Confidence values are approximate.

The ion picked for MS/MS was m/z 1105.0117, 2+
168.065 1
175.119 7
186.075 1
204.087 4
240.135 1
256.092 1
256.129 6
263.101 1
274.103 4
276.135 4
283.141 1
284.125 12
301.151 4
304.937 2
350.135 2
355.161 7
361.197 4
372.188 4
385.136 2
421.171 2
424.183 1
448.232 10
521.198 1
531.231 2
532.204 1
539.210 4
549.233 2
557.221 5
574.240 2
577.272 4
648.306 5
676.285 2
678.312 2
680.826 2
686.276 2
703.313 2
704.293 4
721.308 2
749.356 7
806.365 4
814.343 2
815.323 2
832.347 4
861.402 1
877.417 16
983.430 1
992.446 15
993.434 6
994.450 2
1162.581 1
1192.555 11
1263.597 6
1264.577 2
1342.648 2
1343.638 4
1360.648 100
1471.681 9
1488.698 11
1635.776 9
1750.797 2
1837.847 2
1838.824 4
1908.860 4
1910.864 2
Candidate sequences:
  [+43.0058]-KEASDFQPASIDQTAESWR 0.60
  K[+43.0058]EASDFQPASIDQTAESWR 0.30
The doubt is over which residue is modified.
Protein: F-actin-capping protein subunit alpha (DPMN_121042, A0A9D4GM09); Measured neutral mass: 2208.009 Da
Assigned peaks for the leading candidate:
y1	175.12
int(ASD-H2O)	256.09
int(PAS)	256.13
int(DF)	263.10
int(ASD)	274.10
int(FQ)	276.14
b2-H2O	283.14
b2-NH3	284.13
b2	301.15
int(SDF)	350.14
b3-NH3	355.16
y2	361.20
b3	372.19
int(ASDF)	421.17
y3	448.23
b5-NH3	557.22
b5	574.24
y4	577.27
y5	648.31
y12²⁺	680.83
b6-H2O	703.31
b6-NH3	704.29
b6	721.31
y6	749.36
b7-NH3	832.35
y7	877.42
y8	992.45
y10	1192.56
y11	1263.60
y12-H2O	1342.65
y12-NH3	1343.64
y12	1360.65
y13-NH3	1471.68
y13	1488.70
y14	1635.78
y15	1750.80
y16	1837.85
y17	1908.86

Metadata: Taxon: Dreissena polymorpha. The protease here was trypsin. Instrument: Q Exactive HF.